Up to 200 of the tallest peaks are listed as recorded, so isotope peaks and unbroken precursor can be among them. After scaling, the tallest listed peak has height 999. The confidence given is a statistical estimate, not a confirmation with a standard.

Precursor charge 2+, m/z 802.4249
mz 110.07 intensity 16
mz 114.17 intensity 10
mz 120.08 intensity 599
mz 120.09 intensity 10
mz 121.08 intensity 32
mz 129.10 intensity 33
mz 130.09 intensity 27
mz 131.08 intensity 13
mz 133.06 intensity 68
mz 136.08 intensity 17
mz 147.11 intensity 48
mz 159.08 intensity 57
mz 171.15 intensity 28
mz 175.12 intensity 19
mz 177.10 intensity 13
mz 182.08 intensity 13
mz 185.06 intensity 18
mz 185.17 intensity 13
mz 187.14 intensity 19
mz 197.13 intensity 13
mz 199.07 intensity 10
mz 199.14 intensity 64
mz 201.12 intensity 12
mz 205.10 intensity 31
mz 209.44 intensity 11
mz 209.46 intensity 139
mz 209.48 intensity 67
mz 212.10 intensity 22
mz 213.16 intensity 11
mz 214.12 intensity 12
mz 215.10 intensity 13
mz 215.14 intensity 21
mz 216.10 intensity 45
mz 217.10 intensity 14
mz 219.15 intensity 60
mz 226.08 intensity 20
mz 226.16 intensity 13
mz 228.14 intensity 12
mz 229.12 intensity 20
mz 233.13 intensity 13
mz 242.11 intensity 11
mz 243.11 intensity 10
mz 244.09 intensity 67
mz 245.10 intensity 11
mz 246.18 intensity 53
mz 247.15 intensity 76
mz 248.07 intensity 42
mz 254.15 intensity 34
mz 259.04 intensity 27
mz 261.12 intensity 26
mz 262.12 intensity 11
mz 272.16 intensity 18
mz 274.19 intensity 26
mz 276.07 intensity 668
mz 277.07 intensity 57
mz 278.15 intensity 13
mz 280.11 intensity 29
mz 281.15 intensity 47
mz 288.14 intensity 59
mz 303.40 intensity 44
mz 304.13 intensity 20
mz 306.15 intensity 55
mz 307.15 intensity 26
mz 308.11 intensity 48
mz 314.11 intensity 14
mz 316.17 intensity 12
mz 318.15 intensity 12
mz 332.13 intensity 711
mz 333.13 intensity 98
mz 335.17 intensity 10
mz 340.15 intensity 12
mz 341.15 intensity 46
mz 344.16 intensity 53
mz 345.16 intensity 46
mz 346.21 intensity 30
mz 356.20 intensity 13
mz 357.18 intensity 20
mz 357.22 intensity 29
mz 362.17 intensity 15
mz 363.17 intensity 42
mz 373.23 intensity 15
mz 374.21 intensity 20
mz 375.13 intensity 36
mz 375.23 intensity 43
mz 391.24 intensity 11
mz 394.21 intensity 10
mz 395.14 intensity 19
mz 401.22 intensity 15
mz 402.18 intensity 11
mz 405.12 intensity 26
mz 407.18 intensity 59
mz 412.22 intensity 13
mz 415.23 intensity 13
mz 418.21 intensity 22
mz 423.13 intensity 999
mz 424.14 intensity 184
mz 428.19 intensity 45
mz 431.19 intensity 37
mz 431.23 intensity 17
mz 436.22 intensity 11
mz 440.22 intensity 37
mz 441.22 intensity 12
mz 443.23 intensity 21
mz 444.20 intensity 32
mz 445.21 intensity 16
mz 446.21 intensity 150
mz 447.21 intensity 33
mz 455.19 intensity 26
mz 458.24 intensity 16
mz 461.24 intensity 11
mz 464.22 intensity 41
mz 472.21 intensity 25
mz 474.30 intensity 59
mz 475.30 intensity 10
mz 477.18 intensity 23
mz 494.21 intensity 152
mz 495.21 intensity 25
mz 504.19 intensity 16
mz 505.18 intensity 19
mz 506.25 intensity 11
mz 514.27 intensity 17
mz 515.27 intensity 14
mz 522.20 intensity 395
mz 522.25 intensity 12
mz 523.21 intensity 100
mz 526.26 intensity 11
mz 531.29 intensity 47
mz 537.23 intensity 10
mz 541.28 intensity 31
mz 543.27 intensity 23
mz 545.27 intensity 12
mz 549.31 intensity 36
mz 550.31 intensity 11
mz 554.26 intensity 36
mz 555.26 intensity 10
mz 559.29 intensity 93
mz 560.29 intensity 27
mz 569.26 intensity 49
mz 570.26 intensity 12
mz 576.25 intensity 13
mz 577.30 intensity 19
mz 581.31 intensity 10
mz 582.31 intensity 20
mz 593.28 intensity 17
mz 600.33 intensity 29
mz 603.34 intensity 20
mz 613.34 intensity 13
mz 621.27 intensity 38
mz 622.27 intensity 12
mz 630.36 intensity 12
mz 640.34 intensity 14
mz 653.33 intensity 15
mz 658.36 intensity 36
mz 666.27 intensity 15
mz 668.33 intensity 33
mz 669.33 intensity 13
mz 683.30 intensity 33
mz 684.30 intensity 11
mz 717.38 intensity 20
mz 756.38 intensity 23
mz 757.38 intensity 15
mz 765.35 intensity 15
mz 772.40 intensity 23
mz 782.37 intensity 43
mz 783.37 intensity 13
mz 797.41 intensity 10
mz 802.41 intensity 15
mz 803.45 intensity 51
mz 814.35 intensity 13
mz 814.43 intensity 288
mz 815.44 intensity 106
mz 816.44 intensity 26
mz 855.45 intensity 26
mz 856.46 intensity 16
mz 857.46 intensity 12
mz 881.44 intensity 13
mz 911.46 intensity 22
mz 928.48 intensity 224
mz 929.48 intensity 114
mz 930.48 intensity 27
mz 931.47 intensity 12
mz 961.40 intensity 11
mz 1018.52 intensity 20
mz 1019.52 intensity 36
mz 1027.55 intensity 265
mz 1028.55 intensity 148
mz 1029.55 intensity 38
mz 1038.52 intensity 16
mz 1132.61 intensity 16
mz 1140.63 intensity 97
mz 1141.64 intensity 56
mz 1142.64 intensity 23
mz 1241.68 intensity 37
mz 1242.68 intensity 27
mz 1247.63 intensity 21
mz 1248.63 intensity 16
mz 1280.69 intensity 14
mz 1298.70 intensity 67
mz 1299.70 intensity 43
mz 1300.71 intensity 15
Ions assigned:
147.11 y1
246.18 y2
375.23 y3
474.30 y4
603.34 y5
717.38 y6
814.43 y7
928.48 y8
1027.55 y9
1140.63 y10
1241.68 y11
1298.70 y12
159.08 b2
306.15 b3
363.17 b4
464.22 b5
577.30 b6
129.10 y1-H2O
130.09 y1-NH3
357.22 y3-H2O
797.41 y7-NH3
911.46 y8-NH3
1280.69 y12-H2O
288.14 b3-H2O
345.16 b4-H2O
446.21 b5-H2O
559.29 b6-H2O
658.36 b7-H2O
772.40 b8-H2O
131.08 a2
278.15 a3
335.17 a4
436.22 a5
549.31 a6
254.15 internal GTI-H2O
262.12 internal GFG
272.16 internal GTI
341.15 internal PNE
440.22 internal PNEV
455.19 internal NPNE
472.21 internal NEVE
569.26 internal PNEVE
668.33 internal PNEVEV
120.08 imm F
121.08 imm F M+1
307.15 b3 M+1
441.22 internal PNEV M+1
447.21 b5-H2O M+1
475.30 y4 M+1
550.31 a6 M+1
560.29 b6-H2O M+1
570.26 internal PNEVE M+1
669.33 internal PNEVEV M+1
815.44 y7 M+1
816.44 y7 M+2
929.48 y8 M+1
930.48 y8 M+2
1028.55 y9 M+1
1029.55 y9 M+2
1141.64 y10 M+1
1142.64 y10 M+2
1242.68 y11 M+1
1299.70 y12 M+1
1300.71 y12 M+2
Assignment: TGFGTIVNPNEVEVK (prob. 99%)
PTMs: none
Chemical formula: C71H114N18O24
Error: +6.2 ppm
Matched intensity: 37%
Backbone bonds with an ion: 13 of 14
Species: Drosophila melanogaster
Order not fixed by the main ion series: T1-G2

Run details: This one is from Drosophila melanogaster. The proteins had been digested by trypsin. Fragmentation mode: HCD.